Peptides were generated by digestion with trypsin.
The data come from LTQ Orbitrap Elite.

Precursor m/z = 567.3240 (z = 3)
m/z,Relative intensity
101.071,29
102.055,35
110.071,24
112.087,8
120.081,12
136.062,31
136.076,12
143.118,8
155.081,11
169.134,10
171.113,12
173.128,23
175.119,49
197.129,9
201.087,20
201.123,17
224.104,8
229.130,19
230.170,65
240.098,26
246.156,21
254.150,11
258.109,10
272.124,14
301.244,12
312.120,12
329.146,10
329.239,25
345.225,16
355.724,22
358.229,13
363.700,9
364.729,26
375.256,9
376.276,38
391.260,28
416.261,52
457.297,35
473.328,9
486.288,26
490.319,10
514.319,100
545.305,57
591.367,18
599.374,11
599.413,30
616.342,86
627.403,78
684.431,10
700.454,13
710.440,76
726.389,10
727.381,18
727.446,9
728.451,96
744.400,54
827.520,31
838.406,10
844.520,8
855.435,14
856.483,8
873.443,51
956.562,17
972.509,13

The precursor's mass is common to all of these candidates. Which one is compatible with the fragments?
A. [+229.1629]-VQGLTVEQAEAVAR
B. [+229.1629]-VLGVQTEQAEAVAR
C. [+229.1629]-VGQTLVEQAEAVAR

A. Matched b and y ions per candidate: 16 for A, 11 for B and 14 for C.

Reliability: 0.99
Annotation: 175.119 is y1, 246.156 is y2, 345.225 is y3, 416.261 is y4, 545.305 is y5, 616.342 is y6, 744.400 is y7, 873.443 is y8, 972.509 is y9, 329.239 is b1, 457.297 is b2, 514.319 is b3, 627.403 is b4, 728.451 is b5, 827.520 is b6, 956.562 is b7, 229.130 is y2-NH3, 726.389 is y7-H2O, 363.700 is y7-H2O^2, 855.435 is y8-H2O, 710.440 is b5-H2O, 301.244 is a1, 700.454 is a5, 143.118 is int. GL-CO, 171.113 is int. GL, 173.128 is int. TV-CO, 201.087 is int. AE, 201.123 is int. TV, 240.098 is int. EQ-H2O, 258.109 is int. EQ, 272.124 is int. AEA, 329.146 is int. EQA, 101.071 is Q immonium, 102.055 is E immonium, 112.087 is R-NH3 immonium, 230.170 is cleaved tag